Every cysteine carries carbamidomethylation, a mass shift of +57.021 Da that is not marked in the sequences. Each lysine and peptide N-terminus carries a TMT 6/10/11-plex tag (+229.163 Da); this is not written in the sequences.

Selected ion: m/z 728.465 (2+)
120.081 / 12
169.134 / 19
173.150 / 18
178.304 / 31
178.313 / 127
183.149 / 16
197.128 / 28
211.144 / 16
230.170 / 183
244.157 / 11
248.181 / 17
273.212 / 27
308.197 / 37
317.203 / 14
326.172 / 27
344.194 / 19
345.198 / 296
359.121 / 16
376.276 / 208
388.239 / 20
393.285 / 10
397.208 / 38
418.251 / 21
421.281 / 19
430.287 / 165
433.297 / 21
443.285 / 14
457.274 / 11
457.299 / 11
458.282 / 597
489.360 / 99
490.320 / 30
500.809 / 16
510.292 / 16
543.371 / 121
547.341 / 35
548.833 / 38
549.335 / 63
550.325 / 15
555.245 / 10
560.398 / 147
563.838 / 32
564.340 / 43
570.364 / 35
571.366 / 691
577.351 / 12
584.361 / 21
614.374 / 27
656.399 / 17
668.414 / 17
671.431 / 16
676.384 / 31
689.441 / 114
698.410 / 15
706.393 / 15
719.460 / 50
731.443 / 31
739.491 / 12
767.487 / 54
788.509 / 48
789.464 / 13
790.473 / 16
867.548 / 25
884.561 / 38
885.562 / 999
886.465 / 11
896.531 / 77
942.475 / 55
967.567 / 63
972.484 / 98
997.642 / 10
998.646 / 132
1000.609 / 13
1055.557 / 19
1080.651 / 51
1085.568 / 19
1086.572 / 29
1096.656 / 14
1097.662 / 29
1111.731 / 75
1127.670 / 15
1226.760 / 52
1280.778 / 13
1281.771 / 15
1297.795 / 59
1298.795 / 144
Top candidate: DIIPVEALK
Estimated confidence: high, 99%
Formula: C62[13C]8H120N12[15N]2O18
Calculated monoisotopic mass: 1454.9114 Da
Bonds covered: 8 of 8
Residues whose order the peaks leave open: none
Peak identities: 169.134 is internal-PV-CO | 183.149 is internal-IP-CO | 197.128 is internal-PV | 211.144 is internal-IP | 230.170 is intact tag | 317.203 is a1 | 326.172 is internal-PVE | 345.198 is b1 | 376.276 is y1 | 397.208 is internal-PVEA | 430.287 is a2 | 443.285 is y6^2 | 458.282 is b2 | 489.360 is y2 | 510.292 is internal-PVEAL | 543.371 is a3 | 560.398 is y3 | 571.366 is b3 | 668.414 is b4 | 671.431 is y4-H2O | 689.441 is y4 | 719.460 is p-H2O^2 | 739.491 is a5 | 767.487 is b5 | 788.509 is y5 | 867.548 is y6-H2O | 885.562 is y6 | 896.531 is b6 | 967.567 is b7 | 998.646 is y7 | 1080.651 is b8 | 1111.731 is y8
Probably co-isolated: STPVNEDIPPLLEGGGK (3+), giving 418.251 is b2 | 433.297 is y2 | 490.320 is y3 | 547.341 is y4 | 614.374 is b4 | 676.384 is y5 | 789.464 is y6 | 972.484 is b7 | 1085.568 is b8 | 1096.656 is y9

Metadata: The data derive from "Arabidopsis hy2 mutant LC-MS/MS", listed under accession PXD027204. This sample is of Arabidopsis thaliana origin. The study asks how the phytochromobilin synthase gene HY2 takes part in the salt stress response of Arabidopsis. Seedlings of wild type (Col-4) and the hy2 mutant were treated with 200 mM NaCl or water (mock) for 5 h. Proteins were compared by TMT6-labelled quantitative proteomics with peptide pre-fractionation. Conditions of this sample: strain: Col-4; material: seedlings; genotype: wild type; medium: half-strength Murashige and Skoog, 1% sucrose, agar; fraction: 5. Peptides were produced with trypsin as the protease. Spectra were recorded on Orbitrap Fusion Lumos using HCD fragmentation.